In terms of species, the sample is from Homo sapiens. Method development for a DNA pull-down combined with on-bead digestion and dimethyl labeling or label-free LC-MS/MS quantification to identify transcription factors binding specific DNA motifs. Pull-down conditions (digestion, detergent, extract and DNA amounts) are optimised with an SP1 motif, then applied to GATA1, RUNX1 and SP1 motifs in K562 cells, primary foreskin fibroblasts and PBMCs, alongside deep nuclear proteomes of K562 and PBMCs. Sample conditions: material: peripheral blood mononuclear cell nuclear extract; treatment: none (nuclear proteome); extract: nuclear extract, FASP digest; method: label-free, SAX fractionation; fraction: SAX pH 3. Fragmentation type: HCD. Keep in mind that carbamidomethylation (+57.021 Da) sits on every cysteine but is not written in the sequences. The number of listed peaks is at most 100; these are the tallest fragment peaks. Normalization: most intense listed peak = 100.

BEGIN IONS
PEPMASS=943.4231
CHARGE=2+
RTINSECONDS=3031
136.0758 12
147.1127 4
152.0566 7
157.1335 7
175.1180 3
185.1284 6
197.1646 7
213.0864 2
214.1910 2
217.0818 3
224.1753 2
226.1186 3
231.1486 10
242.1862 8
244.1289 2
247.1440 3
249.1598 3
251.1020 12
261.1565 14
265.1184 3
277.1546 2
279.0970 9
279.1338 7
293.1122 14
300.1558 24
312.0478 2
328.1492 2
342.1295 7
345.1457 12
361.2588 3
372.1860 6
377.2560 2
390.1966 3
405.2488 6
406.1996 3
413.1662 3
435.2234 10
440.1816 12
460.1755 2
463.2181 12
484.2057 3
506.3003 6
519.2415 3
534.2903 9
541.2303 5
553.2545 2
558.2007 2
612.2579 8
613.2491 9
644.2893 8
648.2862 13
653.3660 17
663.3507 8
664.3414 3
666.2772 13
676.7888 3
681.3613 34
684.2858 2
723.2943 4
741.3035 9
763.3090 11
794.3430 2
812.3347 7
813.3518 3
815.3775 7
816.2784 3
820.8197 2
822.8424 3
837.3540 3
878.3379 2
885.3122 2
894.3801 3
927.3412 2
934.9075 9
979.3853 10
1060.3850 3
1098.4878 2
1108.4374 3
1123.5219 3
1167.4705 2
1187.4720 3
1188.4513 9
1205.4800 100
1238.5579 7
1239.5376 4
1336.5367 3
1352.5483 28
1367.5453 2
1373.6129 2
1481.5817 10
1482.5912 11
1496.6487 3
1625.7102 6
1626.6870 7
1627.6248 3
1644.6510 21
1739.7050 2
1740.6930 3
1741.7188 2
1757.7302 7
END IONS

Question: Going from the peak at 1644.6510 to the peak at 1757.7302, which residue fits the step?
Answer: Observed difference: 113.0792. Matching residue: leucine or isoleucine (L/I). Residue mass: 113.0841.

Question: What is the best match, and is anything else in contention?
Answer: KIYEFPETDDEEENK - firm, 99%

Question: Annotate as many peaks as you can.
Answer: imm(Y) (136.0758), y1 (147.1127), a2 (214.1910), internal TD (217.0818), b2-H2O (224.1753), b2 (242.1862), y2-NH3 (244.1289), internal IY-CO (249.1598), y2 (261.1565), internal YE-CO (265.1184), internal IY (277.1546), internal YE (293.1122), internal PET (328.1492), y3-H2O (372.1860), a3 (377.2560), y3 (390.1966), b3 (405.2488), internal IYE (406.1996), internal YEF (440.1816), a4 (506.3003), y4 (519.2415), b4 (534.2903), b9-H2O++ (553.2545), internal PETDD (558.2007), y5 (648.2862), a5 (653.3660), b5-H2O (663.3507), b5-NH3 (664.3414), y11++ (676.7888), b5 (681.3613), y12++ (741.3035), y6 (763.3090), b13++ (813.3518), y13++ (822.8424), y7 (878.3379), parent-NH3++ (934.9075), y8 (979.3853), y9 (1108.4374), b9 (1123.5219), y10-H2O (1187.4720), y10-NH3 (1188.4513), y10 (1205.4800), b10 (1238.5579), y11 (1352.5483), y12 (1481.5817), y12 M+1 (1482.5912), b12 (1496.6487), b13 (1625.7102), y13-NH3 (1627.6248), y13 (1644.6510), b14 (1739.7050), y14-NH3 (1740.6930), y14 (1757.7302)

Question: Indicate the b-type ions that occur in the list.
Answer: b2, b3, b4, b5, b9, b10, b12, b13 and b14.